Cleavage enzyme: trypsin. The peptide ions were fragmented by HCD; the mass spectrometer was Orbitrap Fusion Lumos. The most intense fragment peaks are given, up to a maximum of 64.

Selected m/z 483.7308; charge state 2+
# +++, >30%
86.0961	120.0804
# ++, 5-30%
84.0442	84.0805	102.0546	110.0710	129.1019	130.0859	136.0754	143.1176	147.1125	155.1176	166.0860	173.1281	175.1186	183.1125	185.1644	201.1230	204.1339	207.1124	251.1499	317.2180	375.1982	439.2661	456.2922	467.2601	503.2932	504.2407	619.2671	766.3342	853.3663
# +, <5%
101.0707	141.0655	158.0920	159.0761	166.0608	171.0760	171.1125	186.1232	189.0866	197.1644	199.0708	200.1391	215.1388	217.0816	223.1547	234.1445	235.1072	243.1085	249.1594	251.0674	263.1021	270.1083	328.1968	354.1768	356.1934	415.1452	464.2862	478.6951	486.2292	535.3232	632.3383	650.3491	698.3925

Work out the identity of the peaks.
86.0961 Imm-L/I, 120.0804 Imm-F, 173.1281 a2, 175.1186 y1, 766.3342 y6, 619.2671 y5, 504.2407 y4, 201.1230 b2, 84.0442 Imm-E-H2O, 375.1982 y3, 102.0546 Imm-E, 183.1125 b2-H2O, 235.1072 int(FD-CO), 158.0920 y1-NH3, 263.1021 int(FD), 486.2292 y4-H2O

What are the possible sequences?
SLFDEAER
Certainty: confident, 98%
Close rivals: none found

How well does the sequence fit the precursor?
Computed m/z 483.7300, giving +1.7 ppm error.

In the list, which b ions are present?
b2.